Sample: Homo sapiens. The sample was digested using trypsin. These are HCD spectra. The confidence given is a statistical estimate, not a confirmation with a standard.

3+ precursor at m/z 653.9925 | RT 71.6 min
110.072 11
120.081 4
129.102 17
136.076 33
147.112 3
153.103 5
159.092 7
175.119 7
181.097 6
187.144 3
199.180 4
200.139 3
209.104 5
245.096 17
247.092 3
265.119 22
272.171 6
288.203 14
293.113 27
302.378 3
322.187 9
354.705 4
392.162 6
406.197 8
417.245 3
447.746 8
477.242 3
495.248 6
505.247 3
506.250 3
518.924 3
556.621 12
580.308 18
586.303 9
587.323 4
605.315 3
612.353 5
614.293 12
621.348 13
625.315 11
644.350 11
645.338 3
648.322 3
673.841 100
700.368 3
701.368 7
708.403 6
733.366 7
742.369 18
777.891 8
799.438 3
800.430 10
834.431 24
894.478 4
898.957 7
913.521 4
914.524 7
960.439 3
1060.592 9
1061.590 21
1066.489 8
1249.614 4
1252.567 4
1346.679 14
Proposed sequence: YELAHPPEEWKYELR
Probability correct: 0.99
Modified residues: none
Molecular formula: C92H130N22O26
Precursor error: +1.5 ppm
Bond coverage: 12 of 14
Neutral mass: 1958.956 Da
Peak assignments: 175.119 (y1 +R); 288.203 (y2 +L); 417.245 (y3 +E); 580.308 (y4 +Y); 708.403 (y5 +K); 354.705 (y5++); 894.478 (y6 +W); 447.746 (y6++); 1249.614 (y9 +PEE); 625.315 (y9++); 1346.679 (y10 +P); 673.841 (y10++); 742.369 (y11++ +H); 777.891 (y12++ +A); 834.431 (y13++ +L); 556.621 (y13+++); 898.957 (y14++ +E); 293.113 (b2 +YE); 406.197 (b3 +L); 614.293 (b5 +AH); 1066.489 (b9); 1252.567 (b10 +W); 733.366 (y11-H2O++); 265.119 (a2); 648.322 (parent-NH3+++); 209.104 (internal-AH); 322.187 (internal-LAH); 110.072 (imm. H); 136.076 (imm. Y); 159.092 (imm. W)